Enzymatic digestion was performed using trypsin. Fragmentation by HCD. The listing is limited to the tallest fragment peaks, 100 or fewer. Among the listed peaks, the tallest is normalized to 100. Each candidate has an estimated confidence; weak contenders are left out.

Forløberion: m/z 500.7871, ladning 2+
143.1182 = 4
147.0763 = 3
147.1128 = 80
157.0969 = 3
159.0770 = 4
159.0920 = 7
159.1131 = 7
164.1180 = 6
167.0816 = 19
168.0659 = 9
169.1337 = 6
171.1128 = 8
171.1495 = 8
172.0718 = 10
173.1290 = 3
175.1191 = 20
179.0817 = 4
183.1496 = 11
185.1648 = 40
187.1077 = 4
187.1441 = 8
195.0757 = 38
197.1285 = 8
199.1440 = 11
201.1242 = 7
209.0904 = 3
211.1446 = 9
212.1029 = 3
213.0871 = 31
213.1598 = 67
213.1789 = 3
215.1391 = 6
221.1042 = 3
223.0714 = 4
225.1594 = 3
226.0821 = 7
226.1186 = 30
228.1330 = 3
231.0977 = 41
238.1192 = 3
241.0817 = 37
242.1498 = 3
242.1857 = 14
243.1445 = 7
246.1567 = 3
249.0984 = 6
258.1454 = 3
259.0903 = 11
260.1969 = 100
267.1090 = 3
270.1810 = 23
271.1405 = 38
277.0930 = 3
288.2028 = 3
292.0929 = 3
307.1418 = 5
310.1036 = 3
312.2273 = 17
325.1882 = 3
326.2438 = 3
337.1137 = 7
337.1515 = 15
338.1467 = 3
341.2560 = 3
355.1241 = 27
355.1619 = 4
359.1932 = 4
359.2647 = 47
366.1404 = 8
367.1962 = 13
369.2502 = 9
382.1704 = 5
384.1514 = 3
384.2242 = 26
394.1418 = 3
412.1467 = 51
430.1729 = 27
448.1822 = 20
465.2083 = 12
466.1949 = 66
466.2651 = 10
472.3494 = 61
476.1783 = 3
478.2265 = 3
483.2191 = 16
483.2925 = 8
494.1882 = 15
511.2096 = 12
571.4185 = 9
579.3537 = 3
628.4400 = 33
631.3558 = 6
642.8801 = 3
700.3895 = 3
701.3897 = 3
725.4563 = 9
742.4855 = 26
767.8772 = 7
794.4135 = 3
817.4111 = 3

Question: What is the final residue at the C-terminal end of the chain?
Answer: K = lysine.

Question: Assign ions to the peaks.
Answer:
260.1969	y2
147.1128	y1
472.3494	y4
412.1467	b4-H2O
359.2647	y3
231.0977	a2
271.1405	NGV internal
241.0817	b2-H2O
628.4400	y6
355.1241	b3-H2O
742.4855	y7
384.2242	NGVL internal
270.1810	GVL internal
312.2273	VLV internal
242.1857	y2-H2O
511.2096	b5-H2O
259.0903	b2
725.4563	y7-NH3
369.2502	GVLV internal
571.4185	y5
326.2438	LVL internal
341.2560	y3-H2O

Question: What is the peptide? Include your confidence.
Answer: EENGVLVLK
Chance of being right: 99%

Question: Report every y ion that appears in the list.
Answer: y1, y2, y3, y4, y5, y6 and y7.